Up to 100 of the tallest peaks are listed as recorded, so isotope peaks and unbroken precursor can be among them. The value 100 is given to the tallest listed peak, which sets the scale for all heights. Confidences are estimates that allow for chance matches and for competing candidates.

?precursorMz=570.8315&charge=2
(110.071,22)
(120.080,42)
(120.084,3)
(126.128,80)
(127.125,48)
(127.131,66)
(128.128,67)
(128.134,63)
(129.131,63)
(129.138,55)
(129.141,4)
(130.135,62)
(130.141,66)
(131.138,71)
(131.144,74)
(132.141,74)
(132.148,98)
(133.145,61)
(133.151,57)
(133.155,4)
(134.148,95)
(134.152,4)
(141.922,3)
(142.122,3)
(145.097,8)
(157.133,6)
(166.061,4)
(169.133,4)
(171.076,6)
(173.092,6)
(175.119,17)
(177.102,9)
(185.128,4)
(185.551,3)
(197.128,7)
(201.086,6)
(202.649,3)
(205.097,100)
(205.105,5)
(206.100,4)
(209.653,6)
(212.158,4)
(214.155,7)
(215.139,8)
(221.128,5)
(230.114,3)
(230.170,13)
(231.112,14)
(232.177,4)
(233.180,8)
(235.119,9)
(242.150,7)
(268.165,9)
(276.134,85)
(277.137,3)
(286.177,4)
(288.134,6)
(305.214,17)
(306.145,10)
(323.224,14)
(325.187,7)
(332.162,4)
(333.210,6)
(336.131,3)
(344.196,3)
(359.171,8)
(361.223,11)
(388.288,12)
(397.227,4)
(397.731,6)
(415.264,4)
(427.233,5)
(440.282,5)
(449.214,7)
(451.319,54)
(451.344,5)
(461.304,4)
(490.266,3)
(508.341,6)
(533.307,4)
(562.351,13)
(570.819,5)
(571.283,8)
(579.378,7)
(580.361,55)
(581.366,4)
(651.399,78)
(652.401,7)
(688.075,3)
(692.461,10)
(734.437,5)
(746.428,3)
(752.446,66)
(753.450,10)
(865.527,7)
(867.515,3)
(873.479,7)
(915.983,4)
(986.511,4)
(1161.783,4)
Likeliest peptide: FGALTAEK(tmtpro) - secure, 99%
Elemental formula: C46[13C]7H86N10[15N]2O15 | Calculated monoisotopic mass: 1139.6511 Da | Intensity explained: 84% | Cleavages seen: 6 of 7 | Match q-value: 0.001 | Protein: Acyl-protein thioesterase 2 (LYPLA2, O95372) | Protein's organism: Homo sapiens | Order not shown by the fragments: F1-G2
Marked peaks: 451.319 [y(1)] | 580.361 [y(2)] | 651.399 [y(3)] | 752.446 [y(4)] | 865.527 [y(5)] | 205.097 [b(2)] | 276.134 [b(3)] | 490.266 [b(5)] | 562.351 [y(2)-H2O] | 734.437 [y(4)-H2O] | 177.102 [a(2)] | 145.097 [int(TA-CO)] | 157.133 [int(AL-CO)] | 173.092 [int(TA)] | 185.128 [int(AL)] | 197.128 [int(LT-H2O)] | 201.086 [int(AE)] | 215.139 [int(LT)] | 242.150 [int(GAL)] | 268.165 [int(ALT-H2O)] | 286.177 [int(ALT)] | 120.080 [imm. F] | 305.214 [whole tag] | 126.128 [reporter ion] | 127.125 [reporter ion] | 127.131 [reporter ion] | 128.128 [reporter ion] | 128.134 [reporter ion] | 129.131 [reporter ion] | 129.138 [reporter ion] | 129.141 [reporter ion] | 130.135 [reporter ion] | 130.141 [reporter ion] | 131.138 [reporter ion] | 131.144 [reporter ion] | 132.141 [reporter ion] | 132.148 [reporter ion] | 133.145 [reporter ion] | 133.151 [reporter ion] | 133.155 [reporter ion] | 134.148 [reporter ion] | 134.152 [reporter ion] | 206.100 [b(2) M+1] | 277.137 [b(3) M+1] | 581.366 [y(2) M+1] | 652.401 [y(3) M+1] | 753.450 [y(4) M+1]

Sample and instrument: The sample originates from Homo sapiens. Enzyme: trypsin. Precursors were fragmented using HCD; instrument: Orbitrap Exploris 480.